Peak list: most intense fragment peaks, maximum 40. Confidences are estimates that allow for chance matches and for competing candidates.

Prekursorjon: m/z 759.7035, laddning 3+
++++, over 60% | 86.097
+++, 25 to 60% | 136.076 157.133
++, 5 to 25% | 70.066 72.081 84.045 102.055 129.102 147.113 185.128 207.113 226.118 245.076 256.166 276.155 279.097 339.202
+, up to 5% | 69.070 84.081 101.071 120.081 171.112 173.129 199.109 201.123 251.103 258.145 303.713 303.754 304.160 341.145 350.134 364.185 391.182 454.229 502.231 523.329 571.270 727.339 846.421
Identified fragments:
  147.113 y1 +K
  276.155 y2 +E
  391.182 y3 +D
  846.421 y8
  185.128 b2 +AL
  256.166 b3 +A
  502.231 b5 +MD
  727.339 b7 +PQ
  129.102 y1-H2O
  258.145 y2-H2O
  157.133 a2
  171.112 int GL
  199.109 int PT
  226.118 int PQ
  245.076 int DE
  251.103 int YD-CO
  279.097 int YD
  339.202 int PQI
  341.145 int DPQ
  350.134 int AYD
  454.229 int DPQI
  571.270 int PTSGLD
  70.066 immonium P
  84.045 immonium E-H2O
  84.081 immonium K-NH3
  86.097 immonium L/I
  101.071 immonium Q
  102.055 immonium E
  136.076 immonium Y
Top hit: ALAMDPQIIAYDEPTSGLDEK (prob. 0.90)
Modified residues: none; Chemical formula: C99H157N23O36S; Precursor error: +0.2 ppm; Matched intensity: 86%; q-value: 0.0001; Protein: ATPase component (GlnQ) (FTRO_0013710, A0A3F3GZ43); Organism: Fructobacillus tropaeoli

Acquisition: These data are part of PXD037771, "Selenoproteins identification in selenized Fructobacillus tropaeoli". The origin of the sample is Fructobacillus tropaeoli. Conditions of this sample: strain: CRL 2034; material: cell-free extract; medium: MRSf; time: 24 h growth; extract: size-exclusion chromatography selenium peak fraction, trypsin digest. Proteins were digested with trypsin. Data were collected with HCD fragmentation on Q Exactive HF.